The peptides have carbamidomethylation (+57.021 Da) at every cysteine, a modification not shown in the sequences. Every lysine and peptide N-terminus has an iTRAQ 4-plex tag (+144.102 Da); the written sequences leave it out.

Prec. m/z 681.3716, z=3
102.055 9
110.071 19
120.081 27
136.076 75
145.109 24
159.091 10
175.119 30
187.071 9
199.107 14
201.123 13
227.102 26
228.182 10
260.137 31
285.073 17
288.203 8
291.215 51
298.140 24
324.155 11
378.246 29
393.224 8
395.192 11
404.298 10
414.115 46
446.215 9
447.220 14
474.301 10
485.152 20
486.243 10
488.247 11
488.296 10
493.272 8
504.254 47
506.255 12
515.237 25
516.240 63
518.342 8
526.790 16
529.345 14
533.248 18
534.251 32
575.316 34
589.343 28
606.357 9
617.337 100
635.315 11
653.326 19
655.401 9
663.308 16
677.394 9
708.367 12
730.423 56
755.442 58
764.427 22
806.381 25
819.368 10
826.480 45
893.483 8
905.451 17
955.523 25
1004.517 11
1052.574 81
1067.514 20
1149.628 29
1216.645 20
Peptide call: NTSGLLYPPEAPELQIR
Confidence: almost certain, 99%
Monoisotopic mass: 2041.0966 Da | Mass error: -1.8 ppm | Order not shown by the fragments: N1-G4, P12-E13, L14-Q15
Peak identities:
E immonium 102.055
Y immonium 136.076
intact tag 145.109
y1 175.119
int(PE-CO) 199.107
int(PE) 227.102
y2 288.203
int(PEA) 298.140
int(PPE) 324.155
int(PPEA) 395.192
b4-H2O 486.243
b4 504.254
y9++ 526.790
y4 529.345
y10++ 575.316
a5 589.343
b5 617.337
b6 730.423
y6 755.442
y7 826.480
b7 893.483
y8 955.523
y9 1052.574
y10 1149.628

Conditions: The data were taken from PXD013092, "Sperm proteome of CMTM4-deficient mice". Taxon: Mus musculus. Recorded for this sample: material: sperm; itraq mix: Cmtm4 knockout and wild type. Protein digestion was performed with trypsin. Mass spectrometer used: Q Exactive.